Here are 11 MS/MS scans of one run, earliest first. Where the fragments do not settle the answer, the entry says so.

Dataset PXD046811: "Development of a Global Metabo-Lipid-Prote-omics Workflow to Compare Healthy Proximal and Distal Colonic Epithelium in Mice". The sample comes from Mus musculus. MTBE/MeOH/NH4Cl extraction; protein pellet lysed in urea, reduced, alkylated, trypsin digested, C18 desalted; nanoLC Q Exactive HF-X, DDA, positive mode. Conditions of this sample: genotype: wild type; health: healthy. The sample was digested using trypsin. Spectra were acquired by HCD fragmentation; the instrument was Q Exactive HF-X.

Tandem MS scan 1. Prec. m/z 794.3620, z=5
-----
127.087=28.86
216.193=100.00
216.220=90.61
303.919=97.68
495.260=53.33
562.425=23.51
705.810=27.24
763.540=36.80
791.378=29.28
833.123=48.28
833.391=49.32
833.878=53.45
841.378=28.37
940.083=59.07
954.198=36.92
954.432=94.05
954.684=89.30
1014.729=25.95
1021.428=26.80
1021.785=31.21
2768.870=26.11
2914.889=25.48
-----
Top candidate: no reliable match

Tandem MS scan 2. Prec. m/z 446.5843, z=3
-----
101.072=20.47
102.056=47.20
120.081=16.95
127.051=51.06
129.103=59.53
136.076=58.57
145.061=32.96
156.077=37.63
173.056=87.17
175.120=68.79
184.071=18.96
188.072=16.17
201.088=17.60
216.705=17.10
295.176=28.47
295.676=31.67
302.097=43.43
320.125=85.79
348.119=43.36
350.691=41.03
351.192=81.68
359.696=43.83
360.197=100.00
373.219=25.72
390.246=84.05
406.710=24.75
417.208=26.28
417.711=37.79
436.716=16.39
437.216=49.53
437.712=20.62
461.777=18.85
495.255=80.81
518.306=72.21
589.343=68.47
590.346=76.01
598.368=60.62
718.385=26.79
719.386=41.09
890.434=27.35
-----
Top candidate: no peptide assigned

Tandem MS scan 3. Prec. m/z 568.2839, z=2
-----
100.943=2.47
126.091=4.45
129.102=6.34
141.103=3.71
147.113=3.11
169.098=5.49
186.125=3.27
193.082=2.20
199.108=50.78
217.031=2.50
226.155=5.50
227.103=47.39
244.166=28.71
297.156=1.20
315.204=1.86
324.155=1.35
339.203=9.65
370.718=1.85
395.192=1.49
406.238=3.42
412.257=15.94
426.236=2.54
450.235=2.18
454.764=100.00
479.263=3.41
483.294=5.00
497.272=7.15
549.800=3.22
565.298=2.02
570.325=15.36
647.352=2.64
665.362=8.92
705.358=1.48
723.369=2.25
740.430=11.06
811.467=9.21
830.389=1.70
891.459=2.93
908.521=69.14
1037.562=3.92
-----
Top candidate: none found

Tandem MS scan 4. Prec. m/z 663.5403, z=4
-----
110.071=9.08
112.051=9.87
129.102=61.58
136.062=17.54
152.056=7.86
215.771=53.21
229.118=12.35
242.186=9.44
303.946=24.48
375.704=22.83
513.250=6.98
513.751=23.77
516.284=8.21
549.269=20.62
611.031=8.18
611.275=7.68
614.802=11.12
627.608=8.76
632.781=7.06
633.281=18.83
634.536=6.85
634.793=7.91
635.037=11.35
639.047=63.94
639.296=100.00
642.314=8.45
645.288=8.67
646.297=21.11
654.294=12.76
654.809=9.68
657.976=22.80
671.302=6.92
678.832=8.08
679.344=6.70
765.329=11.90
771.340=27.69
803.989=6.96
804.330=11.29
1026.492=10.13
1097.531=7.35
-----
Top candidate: no confident match

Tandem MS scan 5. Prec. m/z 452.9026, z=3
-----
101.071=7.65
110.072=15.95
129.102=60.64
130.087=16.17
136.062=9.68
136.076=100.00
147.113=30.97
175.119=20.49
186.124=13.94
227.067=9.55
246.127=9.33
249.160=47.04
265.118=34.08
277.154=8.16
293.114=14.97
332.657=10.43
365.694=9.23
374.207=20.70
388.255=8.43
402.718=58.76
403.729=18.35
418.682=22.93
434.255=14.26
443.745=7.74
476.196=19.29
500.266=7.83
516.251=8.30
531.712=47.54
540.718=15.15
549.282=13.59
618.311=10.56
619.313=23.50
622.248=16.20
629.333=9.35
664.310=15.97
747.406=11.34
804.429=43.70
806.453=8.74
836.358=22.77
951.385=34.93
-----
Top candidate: no peptide assigned
Some peaks fit a peptide that may have been co-isolated: IYEDGDDDMKR/3 at m/z 452.86, with y(1) 175.119, b(2) 277.154, y(3) 434.255, y(4) 549.282, y(5) 664.310, y(7) 836.358, y(8) 951.385

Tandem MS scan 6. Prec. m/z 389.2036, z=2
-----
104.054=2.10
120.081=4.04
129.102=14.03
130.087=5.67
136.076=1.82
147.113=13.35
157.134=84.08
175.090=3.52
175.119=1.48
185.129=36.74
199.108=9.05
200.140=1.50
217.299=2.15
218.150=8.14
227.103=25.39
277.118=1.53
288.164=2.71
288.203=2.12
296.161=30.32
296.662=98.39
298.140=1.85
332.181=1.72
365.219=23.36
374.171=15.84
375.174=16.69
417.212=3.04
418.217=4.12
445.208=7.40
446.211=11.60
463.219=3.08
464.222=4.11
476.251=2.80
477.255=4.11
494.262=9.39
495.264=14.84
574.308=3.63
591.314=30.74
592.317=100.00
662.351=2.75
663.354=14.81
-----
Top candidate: no reliable match

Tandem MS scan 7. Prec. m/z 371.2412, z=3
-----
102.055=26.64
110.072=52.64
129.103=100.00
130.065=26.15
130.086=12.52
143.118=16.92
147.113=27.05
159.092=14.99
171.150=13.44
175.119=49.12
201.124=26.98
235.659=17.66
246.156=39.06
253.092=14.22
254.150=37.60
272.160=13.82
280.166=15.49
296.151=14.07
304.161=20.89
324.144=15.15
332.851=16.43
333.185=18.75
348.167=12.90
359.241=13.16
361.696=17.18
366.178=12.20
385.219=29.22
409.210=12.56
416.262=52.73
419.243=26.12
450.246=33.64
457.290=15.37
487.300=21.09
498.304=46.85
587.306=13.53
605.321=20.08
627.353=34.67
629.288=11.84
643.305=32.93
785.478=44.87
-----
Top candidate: VVKPESVLIK (prob. 75%); or another sequence or form (prob. 25%)
Ions assigned:
Imm-E	102.055
y(1)-18	129.103
y(1)-17	130.086
y(1)	147.113
a(2)	171.150
y(8)(2+)	457.290
y(9)-17(2+)	498.304
y(7)	785.478

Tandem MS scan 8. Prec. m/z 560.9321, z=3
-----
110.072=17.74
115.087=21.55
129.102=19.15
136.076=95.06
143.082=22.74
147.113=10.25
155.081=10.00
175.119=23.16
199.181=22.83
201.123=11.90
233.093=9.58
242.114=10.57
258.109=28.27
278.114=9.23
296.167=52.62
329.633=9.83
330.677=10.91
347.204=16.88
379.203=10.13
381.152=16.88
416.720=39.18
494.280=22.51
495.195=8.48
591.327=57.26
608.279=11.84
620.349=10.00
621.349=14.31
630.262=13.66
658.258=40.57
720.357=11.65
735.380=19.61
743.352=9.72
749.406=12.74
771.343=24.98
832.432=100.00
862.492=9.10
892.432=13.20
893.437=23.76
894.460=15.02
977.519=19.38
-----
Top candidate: no reliable match

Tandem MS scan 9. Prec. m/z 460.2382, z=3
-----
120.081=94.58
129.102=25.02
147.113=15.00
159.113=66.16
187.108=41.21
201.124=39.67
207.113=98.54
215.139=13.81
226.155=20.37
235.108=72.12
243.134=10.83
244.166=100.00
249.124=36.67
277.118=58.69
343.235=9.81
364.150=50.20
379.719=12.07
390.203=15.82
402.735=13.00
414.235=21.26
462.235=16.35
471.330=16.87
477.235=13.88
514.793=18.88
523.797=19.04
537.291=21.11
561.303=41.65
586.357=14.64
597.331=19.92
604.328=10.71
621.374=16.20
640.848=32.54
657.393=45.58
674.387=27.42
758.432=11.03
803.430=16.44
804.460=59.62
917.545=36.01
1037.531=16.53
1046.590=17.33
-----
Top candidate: FDALEEVSAELR (prob. 40%); or another sequence or form (prob. 60%)
Ions assigned:
Imm-F	120.081
a(2)	235.108
y(6)	674.387
y(7)	803.430

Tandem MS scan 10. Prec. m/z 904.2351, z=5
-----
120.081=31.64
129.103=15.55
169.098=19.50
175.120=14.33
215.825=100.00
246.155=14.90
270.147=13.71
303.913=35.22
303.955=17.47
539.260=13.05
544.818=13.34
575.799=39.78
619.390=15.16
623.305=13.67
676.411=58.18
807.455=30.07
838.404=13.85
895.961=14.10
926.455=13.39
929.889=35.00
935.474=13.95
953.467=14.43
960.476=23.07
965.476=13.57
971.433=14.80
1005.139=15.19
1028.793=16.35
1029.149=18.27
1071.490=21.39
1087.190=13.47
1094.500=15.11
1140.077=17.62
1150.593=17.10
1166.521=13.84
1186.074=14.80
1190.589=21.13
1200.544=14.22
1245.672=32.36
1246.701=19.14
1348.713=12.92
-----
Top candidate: KKDYC[+57.0215]GC[+57.0215]M[+15.9949]IIEDEEAPISITLDDTKPDGSMPAIMGFILAR (prob. 60%); or another sequence or form (prob. 40%)
Ions assigned:
Imm-F	120.081
b(2)(2+)	129.103
y(1)	175.120
y(2)	246.155
y(10)(2+)	544.818
y(5)	619.390
y(6)	676.411
y(7)	807.455
b(15)(2+)	929.889
y(18)(2+)	960.476

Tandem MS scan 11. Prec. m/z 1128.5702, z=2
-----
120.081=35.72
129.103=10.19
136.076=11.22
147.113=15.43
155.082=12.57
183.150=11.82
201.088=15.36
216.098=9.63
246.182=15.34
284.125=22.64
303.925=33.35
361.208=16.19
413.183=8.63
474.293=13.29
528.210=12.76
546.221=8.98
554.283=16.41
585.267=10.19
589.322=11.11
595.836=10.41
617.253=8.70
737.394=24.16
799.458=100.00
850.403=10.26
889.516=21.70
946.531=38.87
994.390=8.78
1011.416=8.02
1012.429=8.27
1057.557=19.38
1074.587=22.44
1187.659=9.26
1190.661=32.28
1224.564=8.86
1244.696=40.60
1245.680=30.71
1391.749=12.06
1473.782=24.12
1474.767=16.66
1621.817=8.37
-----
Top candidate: no peptide assigned
Some peaks fit a peptide that may have been co-isolated: EAFTDADNFGIQFPLDLDVK/2 at m/z 1128.05, with y(1) 147.113, b(2) 201.088, y(2) 246.182, y(3) 361.208, y(4) 474.293, y(5) 589.322, y(7) 799.458, y(8) 946.531, y(9) 1074.587, y(10) 1187.659, y(11) 1244.696, y(12) 1391.749